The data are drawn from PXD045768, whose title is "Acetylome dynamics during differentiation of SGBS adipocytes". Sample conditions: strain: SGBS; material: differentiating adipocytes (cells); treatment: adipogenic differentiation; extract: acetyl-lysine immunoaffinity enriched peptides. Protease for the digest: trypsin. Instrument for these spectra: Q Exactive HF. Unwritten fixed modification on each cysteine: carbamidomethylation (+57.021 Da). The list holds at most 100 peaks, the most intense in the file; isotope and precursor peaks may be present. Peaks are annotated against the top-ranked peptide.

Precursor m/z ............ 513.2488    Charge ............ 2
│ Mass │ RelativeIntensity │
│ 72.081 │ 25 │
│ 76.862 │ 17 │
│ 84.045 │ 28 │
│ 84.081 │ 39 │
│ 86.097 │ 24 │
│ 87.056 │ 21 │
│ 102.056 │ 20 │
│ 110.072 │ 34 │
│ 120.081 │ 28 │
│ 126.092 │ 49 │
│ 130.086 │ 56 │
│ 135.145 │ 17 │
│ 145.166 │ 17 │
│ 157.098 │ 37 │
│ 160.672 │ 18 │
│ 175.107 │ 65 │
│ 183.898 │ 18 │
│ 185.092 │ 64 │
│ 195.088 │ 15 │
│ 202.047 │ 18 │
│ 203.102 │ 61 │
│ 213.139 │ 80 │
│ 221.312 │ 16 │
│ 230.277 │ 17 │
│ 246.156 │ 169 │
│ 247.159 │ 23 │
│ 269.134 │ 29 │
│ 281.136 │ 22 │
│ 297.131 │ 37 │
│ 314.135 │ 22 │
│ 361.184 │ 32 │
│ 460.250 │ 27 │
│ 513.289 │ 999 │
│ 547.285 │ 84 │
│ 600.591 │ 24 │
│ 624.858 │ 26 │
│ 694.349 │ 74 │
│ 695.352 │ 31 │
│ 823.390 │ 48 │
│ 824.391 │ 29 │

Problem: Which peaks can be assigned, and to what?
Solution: 246.156 [y2] | 361.184 [y3] | 460.250 [y4] | 547.285 [y5] | 694.349 [y6] | 823.390 [y7] | 203.102 [b2] | 185.092 [b2-H2O] | 314.135 [b3-H2O] | 175.107 [a2] | 72.081 [Imm-V] | 84.045 [Imm-E-H2O] | 102.056 [Imm-E] | 120.081 [Imm-F] | 247.159 [y2 M+1] | 695.352 [y6 M+1] | 824.391 [y7 M+1]

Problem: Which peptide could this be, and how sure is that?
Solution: TTEFSVDAR - 0.99

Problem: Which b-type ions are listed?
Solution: b2.

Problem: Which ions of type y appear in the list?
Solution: y2, y3, y4, y5, y6 and y7.